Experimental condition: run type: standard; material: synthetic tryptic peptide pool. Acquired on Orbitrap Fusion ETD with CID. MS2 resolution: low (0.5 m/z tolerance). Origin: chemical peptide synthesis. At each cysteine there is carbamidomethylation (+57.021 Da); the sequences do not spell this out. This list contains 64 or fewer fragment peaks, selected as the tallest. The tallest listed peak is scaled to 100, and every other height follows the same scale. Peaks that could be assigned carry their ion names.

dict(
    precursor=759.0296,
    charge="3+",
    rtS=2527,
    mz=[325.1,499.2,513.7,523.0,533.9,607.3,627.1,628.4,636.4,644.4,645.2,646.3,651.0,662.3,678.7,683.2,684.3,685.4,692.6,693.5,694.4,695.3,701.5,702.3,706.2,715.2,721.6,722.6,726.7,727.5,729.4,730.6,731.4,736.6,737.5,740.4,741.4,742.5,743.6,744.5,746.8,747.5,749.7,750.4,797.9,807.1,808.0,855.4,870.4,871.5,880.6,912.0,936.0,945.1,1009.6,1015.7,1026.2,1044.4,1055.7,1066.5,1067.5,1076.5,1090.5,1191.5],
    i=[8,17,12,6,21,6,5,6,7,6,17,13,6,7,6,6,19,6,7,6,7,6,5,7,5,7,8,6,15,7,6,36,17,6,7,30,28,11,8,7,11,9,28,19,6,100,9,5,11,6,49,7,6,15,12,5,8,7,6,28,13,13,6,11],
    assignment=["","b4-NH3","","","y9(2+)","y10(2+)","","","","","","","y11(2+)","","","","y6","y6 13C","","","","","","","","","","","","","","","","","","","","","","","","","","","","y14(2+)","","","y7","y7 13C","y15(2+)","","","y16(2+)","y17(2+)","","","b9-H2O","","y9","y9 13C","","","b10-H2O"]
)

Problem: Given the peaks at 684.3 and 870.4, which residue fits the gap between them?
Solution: Taking the difference yields 186.1, in agreement with tryptophan (W), residue mass 186.1.

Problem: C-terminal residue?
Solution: That is lysine (K).

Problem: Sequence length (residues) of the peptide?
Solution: 19 amino acid residues.

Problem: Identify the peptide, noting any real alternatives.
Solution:
1. QEEEFPSQSFPVWTADHLK (0.99)

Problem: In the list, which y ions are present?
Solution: y6, y7, y9, y10, y11, y14, y15, y16 and y17.